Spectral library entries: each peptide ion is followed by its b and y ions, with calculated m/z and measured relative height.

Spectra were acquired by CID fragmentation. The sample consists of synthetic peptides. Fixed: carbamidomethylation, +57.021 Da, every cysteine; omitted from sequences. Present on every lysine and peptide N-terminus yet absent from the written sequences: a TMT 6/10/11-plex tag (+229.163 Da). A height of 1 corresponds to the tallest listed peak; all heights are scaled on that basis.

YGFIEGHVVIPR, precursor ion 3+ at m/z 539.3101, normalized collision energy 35
- 175.119(0.020) (y1)
- 272.172(0.070) (y2)
- 360.729(0.190) (y6(2+))
- 385.256(0.150) (y3)
- 389.240(0.360) (y7(2+))
- 393.234(0.030) (b1)
- 450.255(0.020) (b2)
- 453.761(0.060) (y8(2+))
- 484.324(1.000) (y4)
- 517.269(0.830) (b7(2+))
- 566.803(0.340) (b8(2+))
- 583.393(0.610) (y5)
- 597.323(0.110) (b3)
- 612.348(0.020) (y11(2+))
- 616.337(0.260) (b9(2+))
- 672.879(0.100) (b10(2+))
- 710.407(0.130) (b4)
- 720.452(0.050) (y6)
- 721.406(0.030) (b11(2+))
- 777.473(0.070) (y7)
- 839.450(0.260) (b5)
- 896.472(0.310) (b6)
- 906.516(0.030) (y8)
- 1033.530(0.010) (b7)

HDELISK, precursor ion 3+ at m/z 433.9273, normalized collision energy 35
- 232.158(0.020) (y2(2+))
- 288.700(0.130) (y3(2+))
- 306.153(0.100) (b3(2+))
- 345.242(0.030) (y4(2+))
- 362.695(0.620) (b4(2+))
- 376.276(0.150) (y1)
- 419.237(0.380) (b5(2+))
- 462.753(0.110) (b6(2+))
- 463.308(1.000) (y2)
- 482.256(0.020) (b2)
- 576.392(0.160) (y3)
- 611.299(0.090) (b3)
- 689.476(0.010) (y4)
- 724.383(0.360) (b4)
- 837.467(0.010) (b5)

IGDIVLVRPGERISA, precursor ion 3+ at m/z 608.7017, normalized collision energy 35
- 343.254(0.033) (b1)
- 365.198(0.033) (y7(2+))
- 400.276(0.022) (b2)
- 443.249(0.022) (y8(2+))
- 446.272(0.065) (y4)
- 492.783(0.011) (y9(2+))
- 515.303(0.446) (b3)
- 548.358(0.196) (b8(2+))
- 549.325(0.065) (y10(2+))
- 575.315(0.022) (y5)
- 596.884(0.022) (b9(2+))
- 598.859(0.011) (y11(2+))
- 625.395(0.011) (b10(2+))
- 628.387(0.120) (b4)
- 632.336(0.033) (y6)
- 655.401(1.000) (y12(2+))
- 689.916(0.130) (b11(2+))
- 712.915(0.022) (y13(2+))
- 727.455(0.185) (b5)
- 729.389(0.337) (y7)
- 741.425(0.196) (y14(2+))
- 824.509(0.033) (b13(2+))
- 840.539(0.120) (b6)
- 868.025(0.054) (b14(2+))
- 939.608(0.033) (b7)